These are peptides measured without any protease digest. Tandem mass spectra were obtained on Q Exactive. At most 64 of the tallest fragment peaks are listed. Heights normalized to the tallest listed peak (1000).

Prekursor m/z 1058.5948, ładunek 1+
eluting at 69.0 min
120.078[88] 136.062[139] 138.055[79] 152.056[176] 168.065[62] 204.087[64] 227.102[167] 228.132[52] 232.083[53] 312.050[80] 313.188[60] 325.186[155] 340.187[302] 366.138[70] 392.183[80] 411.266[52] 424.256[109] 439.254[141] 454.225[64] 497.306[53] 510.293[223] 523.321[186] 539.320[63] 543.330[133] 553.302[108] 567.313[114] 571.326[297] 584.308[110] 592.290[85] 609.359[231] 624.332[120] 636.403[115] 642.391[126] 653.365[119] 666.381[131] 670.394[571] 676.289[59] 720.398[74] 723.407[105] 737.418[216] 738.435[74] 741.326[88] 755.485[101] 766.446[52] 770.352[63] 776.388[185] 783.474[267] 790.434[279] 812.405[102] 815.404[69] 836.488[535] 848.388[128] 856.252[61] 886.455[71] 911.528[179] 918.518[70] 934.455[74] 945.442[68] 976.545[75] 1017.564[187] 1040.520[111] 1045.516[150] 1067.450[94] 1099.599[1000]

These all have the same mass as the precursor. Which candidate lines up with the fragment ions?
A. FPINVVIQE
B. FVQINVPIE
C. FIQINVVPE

A fits best.

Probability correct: 98%
Fragment matches: 120.078 is immonium F, 543.330 is a5, 571.326 is b5, 653.365 is b6-NH3, 670.394 is b6, 755.485 is a7, 766.446 is b7-NH3, 783.474 is b7, 911.528 is b8